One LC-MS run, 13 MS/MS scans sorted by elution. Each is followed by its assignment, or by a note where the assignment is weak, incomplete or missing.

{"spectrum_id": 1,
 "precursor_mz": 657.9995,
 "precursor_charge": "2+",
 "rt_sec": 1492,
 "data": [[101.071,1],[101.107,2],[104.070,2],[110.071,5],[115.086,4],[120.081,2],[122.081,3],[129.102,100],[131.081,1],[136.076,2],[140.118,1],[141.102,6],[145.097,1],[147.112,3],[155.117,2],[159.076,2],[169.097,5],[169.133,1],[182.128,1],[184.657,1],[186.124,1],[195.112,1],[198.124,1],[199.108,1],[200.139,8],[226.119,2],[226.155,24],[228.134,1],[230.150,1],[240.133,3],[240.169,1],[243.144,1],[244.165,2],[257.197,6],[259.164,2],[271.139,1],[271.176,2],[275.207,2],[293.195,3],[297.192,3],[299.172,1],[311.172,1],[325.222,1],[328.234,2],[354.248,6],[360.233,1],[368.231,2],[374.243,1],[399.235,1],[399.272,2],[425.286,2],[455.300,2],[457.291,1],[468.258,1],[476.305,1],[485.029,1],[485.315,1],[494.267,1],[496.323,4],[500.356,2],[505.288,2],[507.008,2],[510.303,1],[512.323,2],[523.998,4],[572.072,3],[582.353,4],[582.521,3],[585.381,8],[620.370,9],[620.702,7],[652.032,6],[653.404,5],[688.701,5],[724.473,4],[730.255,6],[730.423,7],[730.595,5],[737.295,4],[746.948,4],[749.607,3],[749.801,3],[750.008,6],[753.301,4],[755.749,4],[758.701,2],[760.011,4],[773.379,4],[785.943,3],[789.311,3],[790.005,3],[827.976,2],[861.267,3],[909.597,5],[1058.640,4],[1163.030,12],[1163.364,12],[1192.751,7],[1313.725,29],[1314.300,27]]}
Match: no confident match

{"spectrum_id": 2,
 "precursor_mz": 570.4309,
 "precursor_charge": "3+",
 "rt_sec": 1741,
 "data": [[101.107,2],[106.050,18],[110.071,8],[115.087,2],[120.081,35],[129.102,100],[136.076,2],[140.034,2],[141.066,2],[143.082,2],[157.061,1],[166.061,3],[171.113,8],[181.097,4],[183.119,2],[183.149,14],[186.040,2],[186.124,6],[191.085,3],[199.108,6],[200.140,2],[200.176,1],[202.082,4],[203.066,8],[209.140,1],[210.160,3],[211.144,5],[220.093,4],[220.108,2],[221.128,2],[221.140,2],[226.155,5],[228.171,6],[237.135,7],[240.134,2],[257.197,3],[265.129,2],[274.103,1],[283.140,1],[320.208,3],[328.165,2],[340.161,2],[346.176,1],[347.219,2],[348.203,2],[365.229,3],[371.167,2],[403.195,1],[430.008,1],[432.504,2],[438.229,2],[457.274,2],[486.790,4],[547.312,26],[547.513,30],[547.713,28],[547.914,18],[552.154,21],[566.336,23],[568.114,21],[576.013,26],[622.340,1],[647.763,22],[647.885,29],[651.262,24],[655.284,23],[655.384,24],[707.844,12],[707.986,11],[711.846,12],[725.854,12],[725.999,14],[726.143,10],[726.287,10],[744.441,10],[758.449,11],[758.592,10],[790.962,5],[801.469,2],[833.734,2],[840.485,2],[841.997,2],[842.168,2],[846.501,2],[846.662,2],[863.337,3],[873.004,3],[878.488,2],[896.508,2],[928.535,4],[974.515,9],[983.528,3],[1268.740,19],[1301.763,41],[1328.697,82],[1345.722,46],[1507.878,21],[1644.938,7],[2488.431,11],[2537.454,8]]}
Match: not identified

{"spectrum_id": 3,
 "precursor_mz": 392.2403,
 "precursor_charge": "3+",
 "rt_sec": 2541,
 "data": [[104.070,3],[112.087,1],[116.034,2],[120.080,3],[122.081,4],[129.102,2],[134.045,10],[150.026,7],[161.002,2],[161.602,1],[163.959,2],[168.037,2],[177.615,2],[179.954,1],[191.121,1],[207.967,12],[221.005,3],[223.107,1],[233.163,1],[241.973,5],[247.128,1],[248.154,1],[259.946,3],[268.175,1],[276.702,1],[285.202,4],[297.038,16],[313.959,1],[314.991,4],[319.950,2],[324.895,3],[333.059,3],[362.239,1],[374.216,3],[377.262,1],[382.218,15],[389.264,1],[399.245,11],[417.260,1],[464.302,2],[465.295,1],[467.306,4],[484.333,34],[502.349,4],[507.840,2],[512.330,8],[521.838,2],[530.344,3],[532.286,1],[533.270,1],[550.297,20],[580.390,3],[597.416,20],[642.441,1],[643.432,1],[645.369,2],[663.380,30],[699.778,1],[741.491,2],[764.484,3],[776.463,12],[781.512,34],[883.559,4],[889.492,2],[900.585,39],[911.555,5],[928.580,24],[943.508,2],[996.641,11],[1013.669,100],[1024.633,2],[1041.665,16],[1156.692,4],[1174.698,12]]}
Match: RKNILRFLD
Confidence: confident, 98%
Close rivals: none close
Mods: none; Elemental formula: C53H91N17O13; Taxon: Bos taurus
Fragment matches: a8 1013.669; a7 900.585; b6 781.512; a4 484.333; y5 663.380; b7 928.580; y4 550.297; b8 1041.665; b3-NH3 382.218; prec 1174.698; y6 776.463; b3 399.245; y1 134.045; b4 512.330; b7-NH3 911.555; b2 285.202; b6-NH3 764.484; ILRF internal 530.344; imm(F) 120.080; b8-NH3 1024.633; y5-H2O 645.369; y1-H2O 116.034; y4-H2O 532.286; y4-NH3 533.270; y2 247.128; b2-NH3 268.175; imm(R-NH3) 112.087; LRF internal 417.260; b4-NH3++ 248.154; b3-H2O++ 191.121

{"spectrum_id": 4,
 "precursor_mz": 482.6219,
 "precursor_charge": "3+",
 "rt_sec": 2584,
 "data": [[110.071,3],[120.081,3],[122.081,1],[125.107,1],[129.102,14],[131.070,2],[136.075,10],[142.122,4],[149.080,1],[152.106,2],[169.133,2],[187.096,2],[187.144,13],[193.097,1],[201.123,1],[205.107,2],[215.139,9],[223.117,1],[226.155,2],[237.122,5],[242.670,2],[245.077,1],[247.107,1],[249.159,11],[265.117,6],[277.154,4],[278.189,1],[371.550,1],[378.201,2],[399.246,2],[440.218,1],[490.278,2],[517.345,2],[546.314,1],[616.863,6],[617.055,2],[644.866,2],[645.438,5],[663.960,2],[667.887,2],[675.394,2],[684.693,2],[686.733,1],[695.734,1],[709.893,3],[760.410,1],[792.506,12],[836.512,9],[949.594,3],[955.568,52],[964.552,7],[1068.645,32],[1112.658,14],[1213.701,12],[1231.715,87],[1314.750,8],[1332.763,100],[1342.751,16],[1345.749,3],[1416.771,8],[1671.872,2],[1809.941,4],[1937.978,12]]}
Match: LTYIYFKRLKT
Confidence: fairly confident, 95%
Close rivals: none close
Mods: none; Elemental formula: C71H112N16O16; Taxon: Bos taurus
Fragment matches: y10 1332.763; y9 1231.715; y7 955.568; y8 1068.645; a2 187.144; y6 792.506; y9-H2O 1213.701; YI-CO internal 249.159; imm(Y) 136.075; b2 215.139; y10-H2O 1314.750; TY internal 265.117; y5 645.438; TY-CO internal 237.122; YI internal 277.154; imm(F) 120.081; y4 517.345; b3 378.201; YIY internal 440.218; TY-H2O internal 247.107

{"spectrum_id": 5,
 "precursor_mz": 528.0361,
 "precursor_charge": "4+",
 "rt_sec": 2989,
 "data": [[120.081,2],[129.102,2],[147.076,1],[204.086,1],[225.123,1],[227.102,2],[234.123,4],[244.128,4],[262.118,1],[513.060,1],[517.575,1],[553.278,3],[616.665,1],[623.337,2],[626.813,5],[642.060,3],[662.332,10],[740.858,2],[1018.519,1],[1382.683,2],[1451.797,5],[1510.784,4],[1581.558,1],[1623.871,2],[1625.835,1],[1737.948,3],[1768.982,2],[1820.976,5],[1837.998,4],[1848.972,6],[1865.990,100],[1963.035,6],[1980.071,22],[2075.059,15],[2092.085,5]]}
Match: not identified

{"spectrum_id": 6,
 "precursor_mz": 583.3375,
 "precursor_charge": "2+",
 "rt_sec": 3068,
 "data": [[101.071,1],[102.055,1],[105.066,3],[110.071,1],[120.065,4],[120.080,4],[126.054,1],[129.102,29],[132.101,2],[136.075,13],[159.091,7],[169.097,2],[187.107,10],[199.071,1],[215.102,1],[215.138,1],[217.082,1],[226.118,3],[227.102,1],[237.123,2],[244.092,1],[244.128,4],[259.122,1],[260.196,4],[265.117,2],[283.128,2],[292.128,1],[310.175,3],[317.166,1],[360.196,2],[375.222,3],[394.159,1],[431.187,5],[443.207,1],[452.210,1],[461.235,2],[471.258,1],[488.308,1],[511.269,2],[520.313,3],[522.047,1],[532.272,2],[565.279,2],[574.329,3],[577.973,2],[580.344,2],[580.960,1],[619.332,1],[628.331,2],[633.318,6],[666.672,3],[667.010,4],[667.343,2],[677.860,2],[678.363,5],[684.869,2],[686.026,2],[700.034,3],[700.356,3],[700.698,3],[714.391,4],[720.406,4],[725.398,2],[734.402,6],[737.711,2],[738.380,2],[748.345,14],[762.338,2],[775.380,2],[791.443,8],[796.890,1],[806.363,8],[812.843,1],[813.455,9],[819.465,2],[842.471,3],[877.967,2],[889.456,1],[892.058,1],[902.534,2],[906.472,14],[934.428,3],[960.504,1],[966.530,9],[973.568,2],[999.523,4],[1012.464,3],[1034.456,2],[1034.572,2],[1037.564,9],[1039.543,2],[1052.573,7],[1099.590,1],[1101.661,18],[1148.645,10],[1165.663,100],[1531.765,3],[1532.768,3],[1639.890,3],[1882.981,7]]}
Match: KAFAM(ox)IIDKL
Confidence: fairly confident, 90%
Close rivals: none close
Mods: oxidation on M5; Elemental formula: C54H92N12O14S
Fragment matches: prec 1165.663; b8 906.472; y8 966.530; y9 1037.564; b7 791.443; b6 678.363; imm(F) 120.080; y2 260.196; prec-H2O++ 574.329; y3 375.222; b8-CH4SO 842.471; b5 565.279; y9-CH4SO 973.568; y7 819.465; b9 1034.572; y1 132.101; y8-CH4SO 902.534; y4 488.308

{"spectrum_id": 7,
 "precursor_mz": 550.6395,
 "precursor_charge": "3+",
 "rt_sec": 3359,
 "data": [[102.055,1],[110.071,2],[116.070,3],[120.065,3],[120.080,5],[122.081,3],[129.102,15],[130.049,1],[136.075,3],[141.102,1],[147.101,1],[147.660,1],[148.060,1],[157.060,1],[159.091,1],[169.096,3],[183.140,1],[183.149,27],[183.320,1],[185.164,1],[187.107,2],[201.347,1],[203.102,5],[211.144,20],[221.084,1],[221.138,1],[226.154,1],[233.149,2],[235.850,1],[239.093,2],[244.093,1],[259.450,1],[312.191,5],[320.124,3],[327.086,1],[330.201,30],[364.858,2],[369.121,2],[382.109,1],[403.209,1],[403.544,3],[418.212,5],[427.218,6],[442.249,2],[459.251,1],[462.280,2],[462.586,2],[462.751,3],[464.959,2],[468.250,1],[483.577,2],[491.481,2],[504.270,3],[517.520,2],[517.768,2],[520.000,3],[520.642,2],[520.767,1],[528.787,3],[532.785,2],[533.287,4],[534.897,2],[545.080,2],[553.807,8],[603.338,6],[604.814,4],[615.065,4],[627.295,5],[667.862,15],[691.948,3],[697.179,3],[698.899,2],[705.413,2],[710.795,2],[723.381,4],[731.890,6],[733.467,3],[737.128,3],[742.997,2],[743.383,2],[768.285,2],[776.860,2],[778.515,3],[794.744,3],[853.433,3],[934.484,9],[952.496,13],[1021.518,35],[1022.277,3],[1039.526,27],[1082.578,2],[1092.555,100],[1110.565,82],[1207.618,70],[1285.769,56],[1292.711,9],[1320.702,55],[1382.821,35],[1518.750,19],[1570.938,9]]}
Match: RPEHVFSVSAPIPIT
Confidence: fairly confident, 95%
Close rivals: none close
Mods: none; Elemental formula: C76H120N20O21; Taxon: Bos taurus
Fragment matches: b10-H2O 1092.555; b10 1110.565; b11 1207.618; b12 1320.702; b9-H2O 1021.518; y3 330.201; PI-CO internal 183.149; b9 1039.526; PI internal 211.144; b8 952.496; a12 1292.711; b8-H2O 934.484; b7++ 427.218; y3-H2O 312.191; imm(F) 120.080; b7-H2O++ 418.212; b7 853.433; y1 120.065; AP internal 169.096; imm(H) 110.071; y2 233.149; SV internal 187.107; y1-H2O 102.055; AP-CO internal 141.102

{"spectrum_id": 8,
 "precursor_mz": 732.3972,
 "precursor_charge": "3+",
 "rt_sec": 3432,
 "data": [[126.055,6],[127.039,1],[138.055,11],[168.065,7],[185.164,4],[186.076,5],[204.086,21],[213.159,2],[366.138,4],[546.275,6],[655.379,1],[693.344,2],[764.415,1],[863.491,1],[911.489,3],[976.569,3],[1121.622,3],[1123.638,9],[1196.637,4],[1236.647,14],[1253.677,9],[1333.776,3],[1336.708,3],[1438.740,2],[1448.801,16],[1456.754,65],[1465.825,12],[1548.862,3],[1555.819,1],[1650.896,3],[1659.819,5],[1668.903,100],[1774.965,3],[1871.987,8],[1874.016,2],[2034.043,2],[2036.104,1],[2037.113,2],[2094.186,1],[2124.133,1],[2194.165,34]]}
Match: unassigned

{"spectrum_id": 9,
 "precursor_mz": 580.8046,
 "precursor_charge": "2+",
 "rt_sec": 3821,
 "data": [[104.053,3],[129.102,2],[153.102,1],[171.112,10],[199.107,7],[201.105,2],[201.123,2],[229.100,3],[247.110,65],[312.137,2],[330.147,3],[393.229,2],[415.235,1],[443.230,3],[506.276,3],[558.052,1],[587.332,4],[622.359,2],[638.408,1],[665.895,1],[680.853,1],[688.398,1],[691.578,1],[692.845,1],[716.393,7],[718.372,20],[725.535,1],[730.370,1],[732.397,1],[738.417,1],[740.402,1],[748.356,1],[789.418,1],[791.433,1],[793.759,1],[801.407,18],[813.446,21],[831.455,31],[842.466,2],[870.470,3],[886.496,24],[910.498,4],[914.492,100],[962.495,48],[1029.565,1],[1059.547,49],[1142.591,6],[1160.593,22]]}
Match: TPMLMRALPM
Confidence: confident, 99%
Close rivals: none close
Mods: none; Elemental formula: C50H89N13O12S3
Fragment matches: b8 914.492; y2 247.110; y9 1059.547; y8 962.495; y7 831.455; a8 886.496; prec 1160.593; y6 718.372; b7 801.407; a2 171.112; b2 199.107; y5 587.332; b3 330.147; b4 443.230; y2-H2O 229.100; imm(M) 104.053; b9++ 506.276; b3-H2O 312.137; a4 415.235; b6 730.370

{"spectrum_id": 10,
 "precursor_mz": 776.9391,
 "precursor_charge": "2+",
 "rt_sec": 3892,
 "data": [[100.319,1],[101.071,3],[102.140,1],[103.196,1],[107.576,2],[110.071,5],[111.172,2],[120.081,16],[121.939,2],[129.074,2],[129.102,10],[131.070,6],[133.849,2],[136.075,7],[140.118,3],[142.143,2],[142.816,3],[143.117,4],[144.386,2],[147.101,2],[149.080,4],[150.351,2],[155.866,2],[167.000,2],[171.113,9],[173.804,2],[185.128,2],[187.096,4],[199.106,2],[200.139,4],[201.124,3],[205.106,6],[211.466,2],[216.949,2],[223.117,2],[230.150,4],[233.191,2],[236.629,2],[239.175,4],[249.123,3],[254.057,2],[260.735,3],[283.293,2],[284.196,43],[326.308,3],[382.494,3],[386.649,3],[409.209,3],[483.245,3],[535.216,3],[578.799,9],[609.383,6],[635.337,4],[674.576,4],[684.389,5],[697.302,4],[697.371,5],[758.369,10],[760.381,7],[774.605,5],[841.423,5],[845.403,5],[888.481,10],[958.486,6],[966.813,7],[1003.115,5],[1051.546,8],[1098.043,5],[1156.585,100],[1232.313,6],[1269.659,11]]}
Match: AVILPTLSPYTKYS
Confidence: fairly confident, 90%
Close rivals: none close
Mods: none; Elemental formula: C74H117N15O21
Fragment matches: y10 1156.585; b3 284.196; y11 1269.659; y6 758.369; y10++ 578.799; b2 171.113; imm(Y) 136.075; y8 958.486; y7 845.403; y11++ 635.337; a2 143.117; TK internal 230.150; LS internal 201.124; PT internal 199.106

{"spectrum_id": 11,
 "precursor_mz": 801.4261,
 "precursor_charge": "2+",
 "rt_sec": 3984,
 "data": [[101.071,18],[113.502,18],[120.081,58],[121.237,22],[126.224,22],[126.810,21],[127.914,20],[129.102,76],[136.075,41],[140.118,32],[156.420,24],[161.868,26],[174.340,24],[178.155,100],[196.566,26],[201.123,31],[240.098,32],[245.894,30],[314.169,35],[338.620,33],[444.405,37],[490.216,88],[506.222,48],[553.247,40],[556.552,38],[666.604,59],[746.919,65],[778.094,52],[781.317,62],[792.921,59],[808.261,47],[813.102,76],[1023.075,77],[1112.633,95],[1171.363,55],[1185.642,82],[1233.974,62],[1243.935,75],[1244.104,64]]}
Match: no reliable match

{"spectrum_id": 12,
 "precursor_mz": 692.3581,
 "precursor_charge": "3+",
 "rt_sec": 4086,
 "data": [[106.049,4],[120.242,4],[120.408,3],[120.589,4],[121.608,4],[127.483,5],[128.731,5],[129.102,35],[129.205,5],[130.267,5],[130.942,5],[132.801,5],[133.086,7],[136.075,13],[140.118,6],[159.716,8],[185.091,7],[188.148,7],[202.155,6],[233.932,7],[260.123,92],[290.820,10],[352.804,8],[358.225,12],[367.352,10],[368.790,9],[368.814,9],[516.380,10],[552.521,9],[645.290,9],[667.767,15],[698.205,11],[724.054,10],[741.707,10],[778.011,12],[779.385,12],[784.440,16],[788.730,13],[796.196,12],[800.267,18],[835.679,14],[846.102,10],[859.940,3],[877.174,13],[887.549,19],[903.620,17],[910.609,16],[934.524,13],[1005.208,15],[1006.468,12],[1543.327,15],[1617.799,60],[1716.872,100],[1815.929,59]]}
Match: no peptide assigned

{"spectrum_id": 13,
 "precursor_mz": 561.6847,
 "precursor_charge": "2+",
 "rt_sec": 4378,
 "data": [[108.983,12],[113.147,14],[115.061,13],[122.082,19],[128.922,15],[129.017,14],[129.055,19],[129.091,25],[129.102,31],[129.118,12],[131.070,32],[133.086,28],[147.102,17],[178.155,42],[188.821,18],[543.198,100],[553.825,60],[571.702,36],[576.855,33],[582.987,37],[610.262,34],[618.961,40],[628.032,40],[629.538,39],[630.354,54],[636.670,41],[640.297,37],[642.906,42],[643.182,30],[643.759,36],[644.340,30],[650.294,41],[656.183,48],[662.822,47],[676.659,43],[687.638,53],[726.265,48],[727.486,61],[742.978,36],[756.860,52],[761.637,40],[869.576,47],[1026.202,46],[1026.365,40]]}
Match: not identified

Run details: In terms of species, the sample is from Bos taurus. Immunopeptidomics of Theileria parva-infected bovine lymphocyte cell lines with defined BoLA genotypes, to identify parasite peptides presented by BoLA-I and BoLA-DR as candidate T-cell antigens. These runs hold BoLA-DR (ILA-21) eluted peptides from individual cell lines, split into pooled odd and even HPLC fractions. Cell lysis, BoLA-I depletion then BoLA-DR immunoaffinity capture (ILA-21), acid elution, RP-HPLC fractionation with odd/even pooling; nanoLC-MS/MS on PepMap C18, HCD top20 on Orbitrap Fusion Lumos or Q Exactive HF-X. The peptides were measured without protease digestion.